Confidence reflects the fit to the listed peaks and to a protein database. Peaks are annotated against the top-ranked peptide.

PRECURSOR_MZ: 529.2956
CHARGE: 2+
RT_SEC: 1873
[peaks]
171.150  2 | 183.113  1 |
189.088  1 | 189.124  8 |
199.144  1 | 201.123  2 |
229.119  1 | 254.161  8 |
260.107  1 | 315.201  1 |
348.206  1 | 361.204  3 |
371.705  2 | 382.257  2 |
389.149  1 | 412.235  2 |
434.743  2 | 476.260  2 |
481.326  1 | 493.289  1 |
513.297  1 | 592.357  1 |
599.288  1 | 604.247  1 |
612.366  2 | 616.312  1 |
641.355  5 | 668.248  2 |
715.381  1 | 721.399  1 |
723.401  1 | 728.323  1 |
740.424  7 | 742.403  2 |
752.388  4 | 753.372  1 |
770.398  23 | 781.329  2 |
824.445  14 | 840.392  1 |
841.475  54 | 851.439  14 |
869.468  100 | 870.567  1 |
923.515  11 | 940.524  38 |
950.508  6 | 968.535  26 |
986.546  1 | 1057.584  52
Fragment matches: y2+ +VA = 189.12; b2+ +RP = 254.16; b3+ +K = 382.26; b4+ +M = 513.30; b5+ +Q = 641.36; b6+ +E = 770.40; b7+ +V = 869.47; b8+ +V = 968.54; b6-H2O+ = 752.39; b6-NH3+ = 753.37; b8-NH3++ = 476.26; a6+ = 742.40; a7+ = 841.48; parent+ = 1057.58; VV-CO internal = 171.15; VV internal = 199.14; EV-CO internal = 201.12; EV internal = 229.12; MQ internal = 260.11; MQE internal = 389.15
Rank 1: RPKMQEVVA
How sure: near certain
Also possible: nothing close
Monoisotopic mass: 1056.5750 Da
Matched intensity: 70%
Backbone bonds with an ion: 7 of 8
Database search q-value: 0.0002
From protein: DNA damage-binding protein 1 (DDB1, Q16531)
Protein's organism: Homo sapiens
Neutral mass: 1056.577 Da

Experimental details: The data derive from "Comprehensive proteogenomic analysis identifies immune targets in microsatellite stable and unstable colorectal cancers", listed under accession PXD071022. Sampled organism(s): Homo sapiens. Sample conditions: material: primary tumor tissue (large intestine); clinical group: mucinous adenocarcinoma; extract: HLA class I peptides (W6/32 immunoprecipitation). These peptides were analyzed without prior protease digestion. Acquisition instrument: Orbitrap Ascend.